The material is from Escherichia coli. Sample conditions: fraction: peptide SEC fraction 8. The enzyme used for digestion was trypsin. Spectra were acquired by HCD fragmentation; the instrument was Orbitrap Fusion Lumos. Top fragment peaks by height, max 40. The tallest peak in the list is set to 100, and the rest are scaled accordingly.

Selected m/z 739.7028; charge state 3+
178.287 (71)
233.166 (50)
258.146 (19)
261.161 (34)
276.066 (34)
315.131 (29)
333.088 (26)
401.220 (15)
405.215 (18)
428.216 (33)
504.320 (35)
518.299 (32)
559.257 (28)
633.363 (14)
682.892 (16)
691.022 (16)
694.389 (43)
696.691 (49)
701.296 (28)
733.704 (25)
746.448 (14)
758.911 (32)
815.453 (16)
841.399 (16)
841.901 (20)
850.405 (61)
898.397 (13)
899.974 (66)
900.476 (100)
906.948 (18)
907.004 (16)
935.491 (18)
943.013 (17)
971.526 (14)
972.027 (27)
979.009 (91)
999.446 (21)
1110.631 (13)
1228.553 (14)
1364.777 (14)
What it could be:
1) SAVFIPFAGVTQTWDDYTAK, fairly confident
Source protein: Peptidase E (pepE, P0A7C7); Residues: 33-52
Peak identities:
178.287 (71) <unassigned>
233.166 (50) <unassigned>
258.146 (19) <b3>
261.161 (34) <unassigned>
276.066 (34) <unassigned>
315.131 (29) <unassigned>
333.088 (26) <unassigned>
401.220 (15) <unassigned>
405.215 (18) <b4>
428.216 (33) <unassigned>
504.320 (35) <unassigned>
518.299 (32) <b5>
559.257 (28) <unassigned>
633.363 (14) <unassigned>
682.892 (16) <unassigned>
691.022 (16) <unassigned>
694.389 (43) <unassigned>
696.691 (49) <unassigned>
701.296 (28) <unassigned>
733.704 (25) <parent-H2O³⁺>
746.448 (14) <unassigned>
758.911 (32) <unassigned>
815.453 (16) <b8-H2O>
841.399 (16) <y15-H2O²⁺>
841.901 (20) <y15-H2O²⁺ isotope>
850.405 (61) <y15²⁺>
898.397 (13) <y7>
899.974 (66) <unassigned>
900.476 (100) <unassigned>
906.948 (18) <y16²⁺>
907.004 (16) <unassigned>
935.491 (18) <unassigned>
943.013 (17) <unassigned>
971.526 (14) <unassigned>
972.027 (27) <unassigned>
979.009 (91) <unassigned>
999.446 (21) <y8>
1110.631 (13) <unassigned>
1228.553 (14) <y10>
1364.777 (14) <unassigned>